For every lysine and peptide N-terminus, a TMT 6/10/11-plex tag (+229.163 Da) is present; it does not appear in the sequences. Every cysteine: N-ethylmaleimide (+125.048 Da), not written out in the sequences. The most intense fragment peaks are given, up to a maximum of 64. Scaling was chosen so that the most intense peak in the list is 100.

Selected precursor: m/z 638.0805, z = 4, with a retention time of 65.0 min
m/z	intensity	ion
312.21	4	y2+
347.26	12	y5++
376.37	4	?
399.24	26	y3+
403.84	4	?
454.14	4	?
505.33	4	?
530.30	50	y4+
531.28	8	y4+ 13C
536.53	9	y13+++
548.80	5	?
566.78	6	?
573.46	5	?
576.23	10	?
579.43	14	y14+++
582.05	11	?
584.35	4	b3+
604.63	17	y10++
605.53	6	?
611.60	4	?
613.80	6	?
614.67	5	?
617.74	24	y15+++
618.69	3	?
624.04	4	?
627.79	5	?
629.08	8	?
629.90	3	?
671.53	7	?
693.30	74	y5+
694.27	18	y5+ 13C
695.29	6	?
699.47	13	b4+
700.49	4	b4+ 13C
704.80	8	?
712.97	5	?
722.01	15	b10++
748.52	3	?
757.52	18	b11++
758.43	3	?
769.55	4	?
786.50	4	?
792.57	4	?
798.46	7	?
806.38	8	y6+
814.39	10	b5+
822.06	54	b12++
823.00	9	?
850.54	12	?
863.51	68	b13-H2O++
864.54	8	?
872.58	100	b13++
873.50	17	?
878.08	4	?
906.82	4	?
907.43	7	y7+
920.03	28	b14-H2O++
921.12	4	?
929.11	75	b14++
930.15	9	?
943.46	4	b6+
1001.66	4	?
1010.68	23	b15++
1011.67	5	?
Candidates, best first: {"QLLDDEERITAETLYMSHR": "99%"}
Chemical formula: C106[13C]4H178N29[15N]O37S | Calculated monoisotopic mass: 2548.2794 Da | Mass error: +5.3 ppm | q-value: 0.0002 | Protein match: Extended synaptotagmin-1 (Esyt1, Q3U7R1) | Residues: 97-115 | Observed mass: 2548.293 Da

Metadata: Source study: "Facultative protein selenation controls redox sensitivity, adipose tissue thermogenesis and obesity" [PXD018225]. This sample is of Mus musculus origin. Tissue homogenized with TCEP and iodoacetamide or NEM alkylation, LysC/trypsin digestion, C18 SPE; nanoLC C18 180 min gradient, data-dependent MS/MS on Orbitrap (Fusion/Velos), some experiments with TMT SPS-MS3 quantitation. Digestion enzyme: trypsin. Which instrument and fragmentation? LTQ Orbitrap Velos and CID. Fragment masses are of low resolution, good to about 0.5 m/z.